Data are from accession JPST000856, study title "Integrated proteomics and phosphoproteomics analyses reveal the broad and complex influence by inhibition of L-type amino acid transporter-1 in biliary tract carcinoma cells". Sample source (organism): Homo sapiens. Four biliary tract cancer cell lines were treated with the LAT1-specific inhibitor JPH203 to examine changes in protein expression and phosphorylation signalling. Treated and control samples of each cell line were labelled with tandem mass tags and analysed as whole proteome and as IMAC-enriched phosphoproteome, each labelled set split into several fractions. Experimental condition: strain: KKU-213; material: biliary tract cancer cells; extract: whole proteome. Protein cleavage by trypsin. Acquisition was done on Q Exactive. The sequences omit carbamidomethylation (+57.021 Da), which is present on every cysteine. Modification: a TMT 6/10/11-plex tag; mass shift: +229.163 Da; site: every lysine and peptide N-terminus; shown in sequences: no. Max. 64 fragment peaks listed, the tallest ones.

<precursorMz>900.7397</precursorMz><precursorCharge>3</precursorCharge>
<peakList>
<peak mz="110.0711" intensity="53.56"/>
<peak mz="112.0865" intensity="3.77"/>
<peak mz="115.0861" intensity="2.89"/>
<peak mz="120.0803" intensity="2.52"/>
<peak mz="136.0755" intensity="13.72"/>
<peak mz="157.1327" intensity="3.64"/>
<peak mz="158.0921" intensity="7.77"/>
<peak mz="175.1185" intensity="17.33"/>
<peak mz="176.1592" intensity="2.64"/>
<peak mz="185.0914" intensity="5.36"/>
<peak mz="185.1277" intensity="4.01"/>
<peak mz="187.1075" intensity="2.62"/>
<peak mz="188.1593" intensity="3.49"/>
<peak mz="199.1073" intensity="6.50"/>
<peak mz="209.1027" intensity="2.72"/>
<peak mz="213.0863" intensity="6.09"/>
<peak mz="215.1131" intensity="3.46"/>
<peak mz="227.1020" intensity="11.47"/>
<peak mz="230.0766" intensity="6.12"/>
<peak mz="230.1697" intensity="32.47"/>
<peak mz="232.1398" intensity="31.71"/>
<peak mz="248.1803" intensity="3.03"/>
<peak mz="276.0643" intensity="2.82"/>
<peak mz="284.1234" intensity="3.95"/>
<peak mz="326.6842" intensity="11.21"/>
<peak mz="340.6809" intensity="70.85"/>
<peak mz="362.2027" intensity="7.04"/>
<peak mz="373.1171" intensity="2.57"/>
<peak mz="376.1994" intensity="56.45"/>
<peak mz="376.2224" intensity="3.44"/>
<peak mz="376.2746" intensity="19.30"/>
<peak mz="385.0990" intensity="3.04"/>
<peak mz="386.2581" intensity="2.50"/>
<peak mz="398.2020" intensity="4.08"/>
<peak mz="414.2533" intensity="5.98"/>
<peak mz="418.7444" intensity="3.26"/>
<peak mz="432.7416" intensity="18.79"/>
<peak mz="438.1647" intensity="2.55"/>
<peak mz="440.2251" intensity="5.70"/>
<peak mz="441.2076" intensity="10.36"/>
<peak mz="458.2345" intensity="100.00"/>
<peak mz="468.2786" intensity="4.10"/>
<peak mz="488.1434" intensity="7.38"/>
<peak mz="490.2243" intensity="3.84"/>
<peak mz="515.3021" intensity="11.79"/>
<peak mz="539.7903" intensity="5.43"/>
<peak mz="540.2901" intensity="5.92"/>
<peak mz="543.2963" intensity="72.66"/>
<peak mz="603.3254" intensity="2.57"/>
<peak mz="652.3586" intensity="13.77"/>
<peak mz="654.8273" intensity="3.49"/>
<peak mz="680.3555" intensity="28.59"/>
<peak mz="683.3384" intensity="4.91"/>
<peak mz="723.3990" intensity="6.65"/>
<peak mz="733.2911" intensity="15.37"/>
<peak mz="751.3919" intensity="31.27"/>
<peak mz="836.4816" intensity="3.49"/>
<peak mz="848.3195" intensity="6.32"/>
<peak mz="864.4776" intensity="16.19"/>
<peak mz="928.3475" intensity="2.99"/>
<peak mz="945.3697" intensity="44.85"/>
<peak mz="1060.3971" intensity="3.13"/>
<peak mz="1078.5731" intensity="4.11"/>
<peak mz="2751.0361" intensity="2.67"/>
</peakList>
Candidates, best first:
1. PSEHALVDNDGLYDPDCDPEGR - secure, 99%
Mods: only the fixed ones | Chemical formula: C110[13C]4H171N30[15N]O43S | Calculated mass: 2699.1972 Da | Precursor error: +0.0 ppm | Matched intensity: 89% | Protein match: Tumor-associated calcium signal transducer 2 (TACSTD2, P09758) | Protein's organism: Homo sapiens | Measured neutral mass: 2699.197 Da
Annotation:
- Imm-H, 110.0711
- Imm-R-NH3, 112.0865
- Imm-Y, 136.0755
- internal AL-CO, 157.1327
- y1-NH3, 158.0921
- y1, 175.1185
- internal DP-CO, 185.0914
- internal AL, 185.1277
- internal PE-CO, 199.1073
- internal HA, 209.1027
- internal DP, 213.0863
- y2-NH3, 215.1131
- internal PE, 227.1020
- internal DN, 230.0766
- intact tag, 230.1697
- y2, 232.1398
- internal DC, 276.0643
- internal PEG, 284.1234
- b4²⁺, 340.6809
- internal PDC, 373.1171
- b5²⁺, 376.1994
- a2, 386.2581
- b2, 414.2533
- b6²⁺, 432.7416
- y4-H2O, 440.2251
- y4-NH3, 441.2076
- y4, 458.2345
- internal DPDC, 488.1434
- a3, 515.3021
- b8²⁺, 539.7903
- b8²⁺ 13C, 540.2901
- b3, 543.2963
- a4, 652.3586
- b4, 680.3555
- a5, 723.3990
- y6, 733.2911
- b5, 751.3919
- a6, 836.4816
- y7, 848.3195
- b6, 864.4776
- y8-NH3, 928.3475
- y8, 945.3697
- y9, 1060.3971
- b8, 1078.5731